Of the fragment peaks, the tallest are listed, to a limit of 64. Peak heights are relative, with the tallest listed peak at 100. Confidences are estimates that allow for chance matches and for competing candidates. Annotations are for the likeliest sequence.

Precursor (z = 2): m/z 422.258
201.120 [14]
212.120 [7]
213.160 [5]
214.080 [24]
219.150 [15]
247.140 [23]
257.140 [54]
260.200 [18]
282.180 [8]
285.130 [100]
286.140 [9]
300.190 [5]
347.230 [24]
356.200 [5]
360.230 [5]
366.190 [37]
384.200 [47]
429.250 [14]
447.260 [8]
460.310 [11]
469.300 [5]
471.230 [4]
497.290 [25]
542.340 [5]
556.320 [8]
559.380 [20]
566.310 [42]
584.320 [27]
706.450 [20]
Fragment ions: 260.200 -> y2 +IK, 347.230 -> y3 +S, 460.310 -> y4 +I, 559.380 -> y5 +V, 706.450 -> y6 +F, 285.130 -> b2 +HF, 384.200 -> b3 +V, 497.290 -> b4 +I, 584.320 -> b5 +S, 366.190 -> b3-H2O, 566.310 -> b5-H2O, 257.140 -> a2, 213.160 -> internal VI, 282.180 -> internal VIS-H2O, 300.190 -> internal VIS, 360.230 -> internal FVI, 447.260 -> internal FVIS
Peptide candidates: {"HFVISIK": "secure"}
Modified residues: none; Explained intensity: 77%; Bonds covered: 5 of 6; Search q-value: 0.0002; Species: Rattus norvegicus; Neutral mass: 842.501 Da; Residues whose order the peaks leave open: I6-K7

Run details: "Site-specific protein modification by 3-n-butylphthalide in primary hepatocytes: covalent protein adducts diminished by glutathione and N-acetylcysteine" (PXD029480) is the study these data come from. The sample under study is from Rattus norvegicus. Protein cleavage by trypsin. For these measurements the instrument was Q Exactive HF-X.